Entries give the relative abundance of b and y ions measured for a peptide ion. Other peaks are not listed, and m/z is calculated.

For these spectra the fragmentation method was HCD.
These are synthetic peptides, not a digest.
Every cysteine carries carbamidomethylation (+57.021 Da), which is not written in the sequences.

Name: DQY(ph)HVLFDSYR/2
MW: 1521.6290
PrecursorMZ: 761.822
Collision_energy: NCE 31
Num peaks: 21
175.119 24 y1
244.093 24 b2
338.182 5 y2
425.214 56 y3
487.122 23 b3
518.764 18 y8++
540.241 24 y4
593.234 3 b9++
624.181 47 b4
640.279 36 y9++
687.310 52 y5
704.308 15 y10++
723.250 35 b5
800.394 100 y6
836.334 19 b6
899.462 57 y7
983.402 8 b7
1036.521 41 y8
1098.429 14 b8
1185.461 1 b9
1279.551 12 y9

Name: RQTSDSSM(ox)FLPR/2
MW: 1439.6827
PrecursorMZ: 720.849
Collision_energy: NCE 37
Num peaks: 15
175.119 51 y1
272.172 52 y2
285.167 6 b2
385.256 8 y3
386.215 7 b3
473.247 7 b4
532.324 19 y4
588.274 100 b5
675.306 14 b6
762.338 13 b7
853.424 10 y7
909.373 22 b8
1055.483 7 y9
1056.442 8 b9
1169.526 6 b10

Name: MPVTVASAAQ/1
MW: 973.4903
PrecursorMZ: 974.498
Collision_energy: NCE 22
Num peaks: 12
147.076 4 y1
328.169 5 b3
376.183 4 y4
429.217 10 b4
447.220 11 y5
528.285 41 b5
546.288 11 y6
599.322 61 b6
647.336 14 y7
686.354 30 b7
757.391 72 b8
828.428 100 b9